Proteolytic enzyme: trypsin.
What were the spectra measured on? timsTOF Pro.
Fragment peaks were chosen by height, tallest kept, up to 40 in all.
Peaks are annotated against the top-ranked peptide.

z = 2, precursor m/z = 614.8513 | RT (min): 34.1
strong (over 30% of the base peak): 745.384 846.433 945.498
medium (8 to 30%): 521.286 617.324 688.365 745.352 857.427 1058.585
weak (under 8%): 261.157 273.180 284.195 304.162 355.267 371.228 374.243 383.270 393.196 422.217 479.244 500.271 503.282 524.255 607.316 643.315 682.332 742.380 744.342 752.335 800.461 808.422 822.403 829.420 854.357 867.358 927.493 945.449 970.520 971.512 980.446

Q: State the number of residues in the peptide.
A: Number of residues: 13.

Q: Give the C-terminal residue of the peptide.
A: K = lysine.

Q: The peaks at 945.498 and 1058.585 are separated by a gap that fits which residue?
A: With a residue mass of 113.084, leucine or isoleucine (L/I) matches the gap of 113.087.

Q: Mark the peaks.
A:
- y4+, 374.24
- y5+, 503.28
- y6+, 617.32
- y7+, 688.37
- y8+, 745.38
- y9+, 846.43
- y10+, 945.50
- y11+, 1058.59
- b3+, 284.20
- b4+, 383.27
- y10-H2O+, 927.49
- y11-NH3++, 521.29
- IVTG internal, 371.23

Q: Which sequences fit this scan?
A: VAIVTGANEGIGK - firm

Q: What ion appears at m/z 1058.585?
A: Identity of m/z 1058.585: y11+ - the last 11 residues (IVTGANEGIGK), charge 1+.

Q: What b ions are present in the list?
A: b3 and b4.